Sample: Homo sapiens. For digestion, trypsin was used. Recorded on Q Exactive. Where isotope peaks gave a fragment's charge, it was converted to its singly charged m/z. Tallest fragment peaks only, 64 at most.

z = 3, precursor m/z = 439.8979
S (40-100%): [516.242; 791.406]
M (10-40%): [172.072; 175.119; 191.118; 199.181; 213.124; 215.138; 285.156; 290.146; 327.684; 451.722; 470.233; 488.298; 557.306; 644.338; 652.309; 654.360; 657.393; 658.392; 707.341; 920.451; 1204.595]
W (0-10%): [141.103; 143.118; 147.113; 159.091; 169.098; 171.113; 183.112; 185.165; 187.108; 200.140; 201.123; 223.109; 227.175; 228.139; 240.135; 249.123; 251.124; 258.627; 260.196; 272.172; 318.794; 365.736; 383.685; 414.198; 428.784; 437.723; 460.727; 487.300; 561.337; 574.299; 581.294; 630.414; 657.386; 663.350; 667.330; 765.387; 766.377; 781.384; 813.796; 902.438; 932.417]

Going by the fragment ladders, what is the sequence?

Converting the precursor at m/z 439.8979 (3+) to neutral mass gives 1316.672 Da.

y ladder (C-terminus first), start = water + proton (19.018):
y1 175.119: +156.101 = R
y2 290.146: +115.027 = a mass that would fit D
y4 516.242: +226.096 = tentatively E + P, order unknown
y5 644.338: +128.096 = K
y6 791.406: +147.068 = F
y7 920.451: +129.045 = E
y? 1204.595: +284.144 = tentatively F + H, or Q + R, order unknown
Last y ion to MH+: 113.08 = L/I

Starting from a proton (1.007), the b series reads from the N-terminus:
b2 171.113: +170.106 = tentatively A + V, or G + L/I, order unknown
b3 285.156: +114.043 = N

The complement of y 1204.595 lies 57.02 from b 171.113: G
The complement of y 920.451 lies 113.08 from b 285.156: L/I

Together the steps give LGNLEFK{226.096}{115.027}R, with each open stretch written as its mass. L is written for L/I.

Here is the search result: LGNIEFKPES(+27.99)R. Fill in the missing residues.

226.096 = PE (calculated 226.095)
115.027 = S(+27.99) (calculated 115.027)
Peptide mass: 1316.672 Da (calculated).

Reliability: good, 90%
Annotated peaks: a2 = 143.12, b2 = 171.11, y1 = 175.12, y4^2 = 258.63, b3 = 285.16, y2 = 290.15, int(GNIE) = 414.20, y7-H2O^2 = 451.72, y7^2 = 460.73, y4 = 516.24, y5 = 644.34, y6 = 791.41, y7-H2O = 902.44, y7 = 920.45, y10 = 1204.60